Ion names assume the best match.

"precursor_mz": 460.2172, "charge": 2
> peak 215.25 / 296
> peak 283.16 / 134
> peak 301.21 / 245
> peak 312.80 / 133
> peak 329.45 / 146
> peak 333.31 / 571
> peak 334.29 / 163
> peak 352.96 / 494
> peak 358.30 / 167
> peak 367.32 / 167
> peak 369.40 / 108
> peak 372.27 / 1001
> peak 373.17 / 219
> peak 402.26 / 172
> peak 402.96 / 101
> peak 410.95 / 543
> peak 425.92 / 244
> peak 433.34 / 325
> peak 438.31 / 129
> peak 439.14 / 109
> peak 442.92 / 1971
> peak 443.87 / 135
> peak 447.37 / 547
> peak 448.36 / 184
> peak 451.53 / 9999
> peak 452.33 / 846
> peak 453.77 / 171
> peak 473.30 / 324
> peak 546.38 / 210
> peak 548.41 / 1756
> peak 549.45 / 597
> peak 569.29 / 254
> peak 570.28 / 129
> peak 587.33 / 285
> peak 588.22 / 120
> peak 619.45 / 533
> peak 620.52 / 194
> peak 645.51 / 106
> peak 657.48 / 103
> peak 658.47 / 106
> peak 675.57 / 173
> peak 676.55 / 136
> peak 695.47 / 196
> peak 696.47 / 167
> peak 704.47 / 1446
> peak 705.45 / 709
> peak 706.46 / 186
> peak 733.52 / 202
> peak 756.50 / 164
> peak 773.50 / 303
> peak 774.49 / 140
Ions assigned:
333.31,y(2)
447.37,y(3)
548.41,y(4)
619.45,y(5)
733.52,y(6)
410.95,y(7)++
301.21,b(3)
372.27,b(4)
473.30,b(5)
587.33,b(6)
773.50,b(7)
569.29,b(6)-H2O
451.53,prec-H2O++
373.17,b(4) M+1
448.36,y(3) M+1
549.45,y(4) M+1
588.22,b(6) M+1
620.52,y(5) M+1
774.49,b(7) M+1
Candidate: [+42.0106]-GSNATNWK (99%)
Modified residues: acetylation on the N-terminus
Error: +0.3 ppm
Bonds covered: 7 of 7

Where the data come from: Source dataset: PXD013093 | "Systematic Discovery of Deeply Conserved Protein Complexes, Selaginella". organism=Selaginella moellendorffii. Conditions of this sample: run type: fraction series; material: green tissue; extract: native protein extract, size exclusion chromatography; fraction: SEC fraction 26. Digestion enzyme: trypsin. These spectra were measured on Orbitrap Fusion Lumos. The fragment scans are low resolution (about ±0.5 m/z).